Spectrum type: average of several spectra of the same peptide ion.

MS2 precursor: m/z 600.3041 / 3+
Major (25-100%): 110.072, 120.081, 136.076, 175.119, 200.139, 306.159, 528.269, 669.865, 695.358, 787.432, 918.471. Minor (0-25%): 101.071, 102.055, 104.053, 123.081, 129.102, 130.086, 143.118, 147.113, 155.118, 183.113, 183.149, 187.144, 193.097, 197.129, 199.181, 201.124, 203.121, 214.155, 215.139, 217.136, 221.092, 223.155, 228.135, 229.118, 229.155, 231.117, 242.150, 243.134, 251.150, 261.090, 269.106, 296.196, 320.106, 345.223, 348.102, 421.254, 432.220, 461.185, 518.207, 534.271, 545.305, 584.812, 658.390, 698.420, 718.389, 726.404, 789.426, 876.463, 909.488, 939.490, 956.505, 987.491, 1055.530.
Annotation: 101.071 [immonium Q], 102.055 [immonium E], 104.053 [immonium M], 110.072 [immonium H], 120.081 [immonium F], 175.119 [y1], 214.155 [int IQ-CO], 215.139 [int EI-CO], 223.155 [int LH-CO], 242.150 [int IQ], 243.134 [int EI], 251.150 [int LH], 261.090 [int ME], 269.106 [int HM], 320.106 [a3], 348.102 [b3], 421.254 [int GLLH], 432.220 [y3], 461.185 [b4], 518.207 [b5], 528.269 [y8++], 545.305 [y4], 584.812 [y9++], 658.390 [y5], 669.865 [y11++], 726.404 [y12++], 787.432 [y6], 918.471 [y7], 1055.530 [y8]
Candidate peptides:
  C[+39.9949]GFLGLLHMEIIQER (0.99)
PTMs: cyclised carbamidomethylation on C1
Calculated mass: 1797.8906 Da
Share of listed intensity explained: 58%
Protein: Elongation factor 4 (lepA, P60785)
Residues: 340-354
Species: Escherichia coli

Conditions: This sample is of Escherichia coli origin. Fragmentation was carried out by HCD.